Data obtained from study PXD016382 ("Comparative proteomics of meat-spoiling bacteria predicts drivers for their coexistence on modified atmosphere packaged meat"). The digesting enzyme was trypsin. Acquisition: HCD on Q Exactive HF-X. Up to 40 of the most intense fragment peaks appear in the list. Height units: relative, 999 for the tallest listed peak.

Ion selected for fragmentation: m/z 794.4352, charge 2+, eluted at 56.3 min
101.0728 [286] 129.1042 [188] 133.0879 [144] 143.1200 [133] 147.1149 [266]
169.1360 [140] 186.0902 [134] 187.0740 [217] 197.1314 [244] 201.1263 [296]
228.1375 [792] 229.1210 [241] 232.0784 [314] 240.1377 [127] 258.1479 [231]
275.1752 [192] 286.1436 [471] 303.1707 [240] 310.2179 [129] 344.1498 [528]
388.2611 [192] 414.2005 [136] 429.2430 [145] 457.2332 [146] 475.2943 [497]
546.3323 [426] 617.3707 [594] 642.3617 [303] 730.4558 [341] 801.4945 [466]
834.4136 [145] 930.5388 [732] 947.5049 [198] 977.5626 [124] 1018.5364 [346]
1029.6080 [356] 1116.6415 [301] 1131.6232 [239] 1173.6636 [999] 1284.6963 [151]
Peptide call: VEDILALNDEVMVK
Assignment confidence: 90%
PTMs: none
Calculated mass: 1586.8226 Da
Intensity explained: 23%
Bond coverage: 7 of 13
Organism: Carnobacterium divergens
Neutral mass: 1586.856 Da
Order not shown by the fragments: V1-E2, N8-V13
Peak assignments:
m/z 129.1042: y1-H2O
m/z 147.1149: y1
m/z 201.1263: a2
m/z 229.1210: b2
m/z 344.1498: b3
m/z 429.2430: a4
m/z 457.2332: b4
m/z 834.4136: y7
m/z 947.5049: y8
m/z 1018.5364: y9
m/z 1131.6232: y10
Probably co-isolated: ADVQGSVEALAASLQK/2 at m/z 793.93, with b2 187.0740, y2 275.1752, b3 286.1436, y3 388.2611, b4 414.2005, y4 475.2943, y5 546.3323, y6 617.3707, y7 730.4558, y8 801.4945, y9 930.5388, y10 1029.6080, y11 1116.6415, y12 1173.6636